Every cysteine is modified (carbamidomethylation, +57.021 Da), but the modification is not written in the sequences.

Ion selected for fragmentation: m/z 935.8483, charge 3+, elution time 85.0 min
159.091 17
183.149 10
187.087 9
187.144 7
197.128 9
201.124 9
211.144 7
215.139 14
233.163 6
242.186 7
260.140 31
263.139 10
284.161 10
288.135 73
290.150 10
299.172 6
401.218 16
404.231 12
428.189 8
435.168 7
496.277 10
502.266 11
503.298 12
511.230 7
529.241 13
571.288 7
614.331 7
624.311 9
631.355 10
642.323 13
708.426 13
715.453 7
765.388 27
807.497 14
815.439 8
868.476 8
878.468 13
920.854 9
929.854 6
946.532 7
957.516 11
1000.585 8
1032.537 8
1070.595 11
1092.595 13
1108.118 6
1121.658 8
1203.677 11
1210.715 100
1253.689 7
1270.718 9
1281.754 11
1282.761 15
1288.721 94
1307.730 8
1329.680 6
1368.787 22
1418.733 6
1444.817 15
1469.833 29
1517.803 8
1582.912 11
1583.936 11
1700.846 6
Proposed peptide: GTGKWTAIAALQYGVPVTLIGEAVFSR
Confidence in the match: 90%
Molecular formula: C130H205N33O36; Theoretical neutral mass: 2804.5225 Da; Precursor mass error: +0.2 ppm; Explained intensity: 28%; Backbone bonds with an ion: 10 of 26; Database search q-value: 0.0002; Protein: 6-phosphogluconate dehydrogenase, decarboxylating (Pgd, P41572); Protein positions: 260-286; Protein's organism: Drosophila melanogaster; Observed mass: 2804.523 Da; Stretches of unproven order: G1-I8, Q12-Y13, P16-V17, G21-R27
Peak annotations:
159.091 immonium W
496.277 y9^2
765.388 y7
815.439 b8
868.476 y16^2
878.468 y8
929.854 prec-H2O^3
957.516 b10
1070.595 b11
1092.595 y10
1270.718 y12-H2O
1288.721 y12
1418.733 b14
1444.817 y14
1517.803 b15
Another precursor seems to contribute: TWITSAPIADVIVVWAK/2 at m/z 935.53, with b2 288.135, b3 401.218, y3 404.231, b4 502.266, y4 503.298, y9 1000.585, y11 1210.715, y12 1281.754, y13 1368.787, y14 1469.833, y15 1582.912

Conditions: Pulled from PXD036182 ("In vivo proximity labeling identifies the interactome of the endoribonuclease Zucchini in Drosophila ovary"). Source species: Drosophila melanogaster. The sample: material: ovary; genotype: transgenic Zucchini-TurboID; treatment: bait: Zucchini-TurboID; extract: streptavidin-enriched biotinylated peptides. Enzymatic digestion was performed using trypsin. Fragment spectra were generated by HCD and measured on Orbitrap Eclipse.